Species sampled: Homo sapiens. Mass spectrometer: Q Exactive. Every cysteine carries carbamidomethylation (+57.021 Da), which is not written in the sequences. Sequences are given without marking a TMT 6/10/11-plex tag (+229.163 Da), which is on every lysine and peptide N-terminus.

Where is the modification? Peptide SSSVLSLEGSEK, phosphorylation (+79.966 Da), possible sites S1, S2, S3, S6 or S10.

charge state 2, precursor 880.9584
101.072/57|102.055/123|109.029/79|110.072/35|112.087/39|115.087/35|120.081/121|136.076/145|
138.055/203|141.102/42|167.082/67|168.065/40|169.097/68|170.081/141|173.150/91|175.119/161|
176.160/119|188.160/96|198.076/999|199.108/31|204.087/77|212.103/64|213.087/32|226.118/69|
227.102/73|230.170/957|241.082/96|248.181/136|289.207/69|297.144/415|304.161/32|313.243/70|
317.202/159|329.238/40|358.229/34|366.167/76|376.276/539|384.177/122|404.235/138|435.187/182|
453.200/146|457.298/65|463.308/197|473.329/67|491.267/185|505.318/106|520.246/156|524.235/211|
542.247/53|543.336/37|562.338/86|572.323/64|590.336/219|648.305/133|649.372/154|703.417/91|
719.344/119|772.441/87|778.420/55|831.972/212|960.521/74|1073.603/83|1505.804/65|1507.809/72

Result: site S6, SSSVLS[Phospho]LEGSEK. b3 at 491.267, b4 at 590.336 and b5 at 703.417 will fit S6 but will not fit S3. Agreement with b2 at 404.235, b3 at 491.267 and b4 at 590.336 is found for S6 but not for S2. For y4 at 649.372 and y5 at 778.420, S6 gives a match and placement on S10 gives none.

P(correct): 99%
What each peak is: imm E = 102.055, cleaved tag = 230.170, a1 = 289.207, b1 = 317.202, y1 = 376.276, b2 = 404.235, b3 = 491.267, y2 = 505.318, a4 = 562.338, b4-18 = 572.323, b4 = 590.336, y4 = 649.372, b5 = 703.417, b6-98 = 772.441, y5 = 778.420, precursor-98(2+) = 831.972, y7-98 = 960.521, y8-98 = 1073.603